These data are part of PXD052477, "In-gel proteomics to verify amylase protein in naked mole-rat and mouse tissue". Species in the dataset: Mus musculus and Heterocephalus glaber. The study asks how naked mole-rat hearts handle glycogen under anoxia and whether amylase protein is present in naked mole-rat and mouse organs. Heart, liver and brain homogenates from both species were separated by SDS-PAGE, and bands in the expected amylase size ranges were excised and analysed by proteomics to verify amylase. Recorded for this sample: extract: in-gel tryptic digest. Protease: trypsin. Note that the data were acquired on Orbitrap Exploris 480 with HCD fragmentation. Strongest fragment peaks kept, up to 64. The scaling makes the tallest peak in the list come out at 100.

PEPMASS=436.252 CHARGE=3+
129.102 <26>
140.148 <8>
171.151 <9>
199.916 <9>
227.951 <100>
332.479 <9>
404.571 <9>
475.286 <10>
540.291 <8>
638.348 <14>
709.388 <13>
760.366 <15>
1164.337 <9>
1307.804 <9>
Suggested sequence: KVVGDVAYKEAK
Confidence: fairly high, 90%
Chemical formula: C59H99N15O18
Explained intensity: 29%
Bonds covered: 4 of 11
What each peak is:
129.102  y1-H2O
638.348  y5
709.388  y6
475.286  y4
540.291  y10(2+)